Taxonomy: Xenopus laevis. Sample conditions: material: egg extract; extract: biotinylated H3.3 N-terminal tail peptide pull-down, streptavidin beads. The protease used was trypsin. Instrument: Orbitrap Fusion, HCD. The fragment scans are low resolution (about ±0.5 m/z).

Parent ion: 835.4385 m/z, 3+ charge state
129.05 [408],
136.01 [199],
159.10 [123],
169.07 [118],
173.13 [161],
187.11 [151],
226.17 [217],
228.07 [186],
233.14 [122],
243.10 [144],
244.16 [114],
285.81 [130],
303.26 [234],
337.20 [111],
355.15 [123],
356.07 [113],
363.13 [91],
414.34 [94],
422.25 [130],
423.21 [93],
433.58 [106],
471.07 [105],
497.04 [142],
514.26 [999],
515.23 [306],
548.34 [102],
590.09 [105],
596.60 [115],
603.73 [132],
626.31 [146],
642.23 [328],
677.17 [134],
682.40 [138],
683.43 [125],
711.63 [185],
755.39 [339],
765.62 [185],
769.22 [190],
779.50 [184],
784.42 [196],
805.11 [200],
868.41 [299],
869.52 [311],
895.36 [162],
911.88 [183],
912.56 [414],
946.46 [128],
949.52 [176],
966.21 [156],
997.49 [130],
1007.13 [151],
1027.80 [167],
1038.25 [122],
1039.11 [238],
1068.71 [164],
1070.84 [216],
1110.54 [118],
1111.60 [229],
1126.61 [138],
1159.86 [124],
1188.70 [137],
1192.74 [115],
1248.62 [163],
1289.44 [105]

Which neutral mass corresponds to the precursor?
2503.294 Da; that is (m/z − 1.00728) times 3.

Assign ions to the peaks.
303.26: y2 +QR, 514.26: y4 +PN, 642.23: y5 +Q, 755.39: y6 +L, 868.41: y7 +L, 1110.54: y9 +NQ, 765.62: y12^2 +QYQ, 911.88: y15^2 +PPV, 1159.86: y20^2, 187.11: b2 +VS, 414.34: b4 +VQ, 471.07: b5 +G, 682.40: b7 +PN, 779.50: b8 +P, 169.07: b2-18, 1248.62: b12-18, 159.10: a2, 136.01: imm Y, 515.23: y4 M+1

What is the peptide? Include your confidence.
* VSVQGPNPPVQYQNQLLQPNQR, 99%